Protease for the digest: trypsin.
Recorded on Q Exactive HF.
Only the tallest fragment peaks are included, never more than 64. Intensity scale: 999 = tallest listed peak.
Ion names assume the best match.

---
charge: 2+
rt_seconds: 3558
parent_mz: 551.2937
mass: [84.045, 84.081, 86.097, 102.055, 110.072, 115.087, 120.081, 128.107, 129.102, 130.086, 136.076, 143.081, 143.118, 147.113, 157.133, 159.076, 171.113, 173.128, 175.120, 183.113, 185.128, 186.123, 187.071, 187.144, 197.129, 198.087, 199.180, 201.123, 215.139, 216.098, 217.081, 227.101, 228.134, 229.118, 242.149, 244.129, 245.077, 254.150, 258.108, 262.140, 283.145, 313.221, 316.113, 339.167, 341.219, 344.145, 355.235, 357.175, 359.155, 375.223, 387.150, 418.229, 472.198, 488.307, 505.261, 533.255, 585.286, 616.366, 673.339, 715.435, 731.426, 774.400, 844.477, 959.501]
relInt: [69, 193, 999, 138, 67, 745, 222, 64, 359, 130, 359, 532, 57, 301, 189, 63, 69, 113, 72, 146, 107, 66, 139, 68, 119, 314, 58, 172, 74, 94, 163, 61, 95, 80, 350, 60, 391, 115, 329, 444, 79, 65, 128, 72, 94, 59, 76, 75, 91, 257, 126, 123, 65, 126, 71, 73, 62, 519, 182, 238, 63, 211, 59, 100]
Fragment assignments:
  147.113 y1 +K
  262.140 y2 +D
  375.223 y3 +I
  488.307 y4 +L
  616.366 y6 +GA
  715.435 y7 +V
  844.477 y8 +E
  959.501 y9 +D
  143.081 b2 +AA
  258.108 b3 +D
  387.150 b4 +E
  129.102 y1-H2O
  130.086 y1-NH3
  244.129 y2-H2O
  115.087 a2
  359.155 a4
  157.133 int. AL-CO
  159.076 int. AD-CO
  185.128 int. AL
  187.071 int. AD
  201.123 int. EV-CO
  217.081 int. DE-CO
  228.134 int. VGA
  229.118 int. EV
  242.149 int. GAL
  245.077 int. DE
  316.113 int. ADE
  341.219 int. VGAL
  344.145 int. DEV
  355.235 int. GALI
  357.175 int. EVGA
  84.045 imm(E-H2O)
  84.081 imm(K-NH3)
  86.097 imm(L/I)
  102.055 imm(E)
Peptide: AADEVGALIDK
Chance of being right: 99%
Other possibilities: nothing close
Modifications: none | Calculated mass: 1100.5714 Da | Precursor mass error: +1.4 ppm | Explained intensity: 71% | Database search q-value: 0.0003